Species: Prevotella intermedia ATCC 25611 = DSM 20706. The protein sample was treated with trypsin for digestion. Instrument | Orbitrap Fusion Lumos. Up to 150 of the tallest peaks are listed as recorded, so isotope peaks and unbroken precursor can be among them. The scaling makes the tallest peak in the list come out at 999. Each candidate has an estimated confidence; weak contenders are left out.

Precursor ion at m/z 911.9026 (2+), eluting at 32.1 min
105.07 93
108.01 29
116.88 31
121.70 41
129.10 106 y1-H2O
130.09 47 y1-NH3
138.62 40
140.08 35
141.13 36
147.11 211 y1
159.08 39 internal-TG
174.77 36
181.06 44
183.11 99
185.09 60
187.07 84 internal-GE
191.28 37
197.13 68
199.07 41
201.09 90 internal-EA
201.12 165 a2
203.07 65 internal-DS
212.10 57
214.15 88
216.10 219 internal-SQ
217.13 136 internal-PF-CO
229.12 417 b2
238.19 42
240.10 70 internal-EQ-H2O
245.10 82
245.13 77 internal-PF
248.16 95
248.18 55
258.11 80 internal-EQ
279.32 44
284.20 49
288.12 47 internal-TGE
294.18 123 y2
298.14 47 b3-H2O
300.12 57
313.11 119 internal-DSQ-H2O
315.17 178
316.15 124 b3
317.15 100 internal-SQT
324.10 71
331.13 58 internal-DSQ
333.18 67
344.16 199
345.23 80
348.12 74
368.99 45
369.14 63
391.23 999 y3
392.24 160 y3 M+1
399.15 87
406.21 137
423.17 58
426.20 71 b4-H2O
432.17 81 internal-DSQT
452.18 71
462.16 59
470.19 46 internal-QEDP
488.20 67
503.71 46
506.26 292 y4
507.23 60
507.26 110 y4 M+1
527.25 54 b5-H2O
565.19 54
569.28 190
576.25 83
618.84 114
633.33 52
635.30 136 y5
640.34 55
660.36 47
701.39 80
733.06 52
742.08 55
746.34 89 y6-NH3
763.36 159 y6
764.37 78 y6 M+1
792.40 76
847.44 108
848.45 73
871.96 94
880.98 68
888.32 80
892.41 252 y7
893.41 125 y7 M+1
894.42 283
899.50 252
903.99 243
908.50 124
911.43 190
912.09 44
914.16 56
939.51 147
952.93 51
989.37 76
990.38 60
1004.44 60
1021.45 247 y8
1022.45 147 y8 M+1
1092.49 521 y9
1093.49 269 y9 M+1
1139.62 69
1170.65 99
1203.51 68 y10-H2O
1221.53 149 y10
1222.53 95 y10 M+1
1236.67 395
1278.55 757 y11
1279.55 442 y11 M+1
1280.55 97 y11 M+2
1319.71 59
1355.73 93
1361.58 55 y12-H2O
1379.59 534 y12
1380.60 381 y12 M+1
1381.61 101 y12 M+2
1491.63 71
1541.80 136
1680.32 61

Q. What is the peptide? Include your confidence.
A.
1) LDSQTGEAEEQEDPFK [99%]

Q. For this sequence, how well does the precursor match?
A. Using the theoretical m/z of 911.9025, one obtains an error of +0.1 ppm.

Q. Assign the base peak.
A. Peak m/z 391.23 -> y3: the last 3 residues (PFK), charge 1+.